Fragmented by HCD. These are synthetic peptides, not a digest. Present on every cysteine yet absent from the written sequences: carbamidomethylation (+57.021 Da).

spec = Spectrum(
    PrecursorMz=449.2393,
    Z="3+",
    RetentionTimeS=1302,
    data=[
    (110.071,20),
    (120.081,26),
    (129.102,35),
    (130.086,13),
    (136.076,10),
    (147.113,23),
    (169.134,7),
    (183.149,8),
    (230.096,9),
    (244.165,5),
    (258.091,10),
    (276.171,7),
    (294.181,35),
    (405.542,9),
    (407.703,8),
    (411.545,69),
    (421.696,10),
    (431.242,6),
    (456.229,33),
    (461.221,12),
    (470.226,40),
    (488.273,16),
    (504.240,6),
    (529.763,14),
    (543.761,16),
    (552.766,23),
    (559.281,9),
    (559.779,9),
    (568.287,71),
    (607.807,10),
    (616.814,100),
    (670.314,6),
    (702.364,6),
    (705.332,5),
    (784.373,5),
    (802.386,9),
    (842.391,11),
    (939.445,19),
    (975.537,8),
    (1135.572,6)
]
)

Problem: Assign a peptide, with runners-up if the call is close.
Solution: LPCSSRITHFK [high]

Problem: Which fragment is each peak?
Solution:
110.071: immonium H
120.081: immonium F
129.102: y1-H2O
130.086: y1-NH3
147.113: y1
183.149: a2
230.096: internal PC-CO
258.091: internal PC
276.171: y2-H2O
294.181: y2
411.545: y10^3
431.242: y3
488.273: y8^2
559.281: y9-H2O^2
559.779: y9-NH3^2
568.287: y9^2
607.807: y10-H2O^2
616.814: y10^2
975.537: y8
1135.572: y9